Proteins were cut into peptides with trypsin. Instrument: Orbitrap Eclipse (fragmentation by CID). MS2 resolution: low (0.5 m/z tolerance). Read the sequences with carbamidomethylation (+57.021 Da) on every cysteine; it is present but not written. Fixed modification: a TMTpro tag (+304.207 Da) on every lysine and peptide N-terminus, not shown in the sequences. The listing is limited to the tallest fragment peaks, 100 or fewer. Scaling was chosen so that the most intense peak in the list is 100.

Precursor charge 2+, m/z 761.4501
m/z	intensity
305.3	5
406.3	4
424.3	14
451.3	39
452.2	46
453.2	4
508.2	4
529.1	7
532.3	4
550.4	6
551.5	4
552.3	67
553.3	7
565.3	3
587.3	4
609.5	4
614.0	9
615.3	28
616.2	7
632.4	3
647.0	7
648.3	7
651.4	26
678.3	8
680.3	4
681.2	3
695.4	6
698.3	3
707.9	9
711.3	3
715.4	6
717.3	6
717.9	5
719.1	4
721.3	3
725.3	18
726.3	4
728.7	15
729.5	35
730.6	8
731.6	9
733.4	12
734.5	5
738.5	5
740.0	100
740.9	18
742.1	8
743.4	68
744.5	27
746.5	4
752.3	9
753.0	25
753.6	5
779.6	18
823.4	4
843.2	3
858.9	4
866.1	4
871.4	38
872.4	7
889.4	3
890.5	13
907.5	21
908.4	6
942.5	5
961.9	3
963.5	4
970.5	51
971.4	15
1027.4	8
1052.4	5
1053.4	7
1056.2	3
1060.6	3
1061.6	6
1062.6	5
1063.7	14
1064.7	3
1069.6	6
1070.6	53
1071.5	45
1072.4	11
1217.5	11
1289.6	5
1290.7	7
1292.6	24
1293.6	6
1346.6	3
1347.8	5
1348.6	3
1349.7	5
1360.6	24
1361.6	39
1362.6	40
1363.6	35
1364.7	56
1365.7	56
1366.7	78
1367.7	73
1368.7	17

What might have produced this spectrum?
FYQQVTK [99%]

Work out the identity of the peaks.
a1 (424.3) | y1 (451.3) | b1 (452.2) | b1 isotope (453.2) | y2 (552.3) | y2 isotope (553.3) | a2 (587.3) | b2 (615.3) | b2 isotope (616.2) | y3 (651.4) | a3 (715.4) | b3-H2O (725.3) | b3 (743.4) | b3 isotope (744.5) | precursor-H2O++ (752.3) | y4 (779.6) | b4 (871.4) | b4 isotope (872.4) | y5-H2O (889.4) | y5-NH3 (890.5) | y5 (907.5) | y5 isotope (908.4) | b5 (970.5) | b5 isotope (971.4) | y6 (1070.6)

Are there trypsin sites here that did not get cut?
No, none.

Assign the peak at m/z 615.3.
mz=615.3; ion=b2; description=the first 2 residues (FY), charge 1+

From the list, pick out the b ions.
b1, b2, b3, b4 and b5.

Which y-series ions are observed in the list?
y1, y2, y3, y4, y5 and y6.